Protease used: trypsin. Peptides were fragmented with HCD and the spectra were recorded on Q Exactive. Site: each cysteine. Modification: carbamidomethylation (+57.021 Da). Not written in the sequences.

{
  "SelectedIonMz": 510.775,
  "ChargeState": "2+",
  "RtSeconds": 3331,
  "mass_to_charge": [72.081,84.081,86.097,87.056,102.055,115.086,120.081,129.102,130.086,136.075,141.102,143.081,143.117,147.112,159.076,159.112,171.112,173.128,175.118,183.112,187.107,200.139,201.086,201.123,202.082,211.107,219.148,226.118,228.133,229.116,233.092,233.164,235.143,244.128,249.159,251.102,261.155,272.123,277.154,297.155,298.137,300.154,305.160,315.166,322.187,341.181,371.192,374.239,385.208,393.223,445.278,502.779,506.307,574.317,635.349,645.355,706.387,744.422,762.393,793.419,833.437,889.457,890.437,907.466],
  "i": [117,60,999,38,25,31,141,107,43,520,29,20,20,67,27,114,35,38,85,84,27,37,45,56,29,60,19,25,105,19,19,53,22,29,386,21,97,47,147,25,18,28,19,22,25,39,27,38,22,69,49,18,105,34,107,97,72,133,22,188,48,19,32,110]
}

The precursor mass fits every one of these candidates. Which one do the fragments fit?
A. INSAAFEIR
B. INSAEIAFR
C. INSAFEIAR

Answer: B, INSAEIAFR. The b and y ion matches total 7 for A, 10 for B and 7 for C.

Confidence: secure, 99%
Labelled peaks:
imm(L/I): 86.097
imm(N): 87.056
imm(E): 102.055
imm(F): 120.081
internal SA: 159.076
y1: 175.118
a2: 200.139
internal AE: 201.086
internal NS: 202.082
b2-NH3: 211.107
b2: 228.133
b3-H2O: 297.155
b3-NH3: 298.137
y2-NH3: 305.160
b3: 315.166
y2: 322.187
internal AEIA: 385.208
y3: 393.223
y4: 506.307
y5: 635.349
y6: 706.387
y7: 793.419
y8-H2O: 889.457
y8-NH3: 890.437
y8: 907.466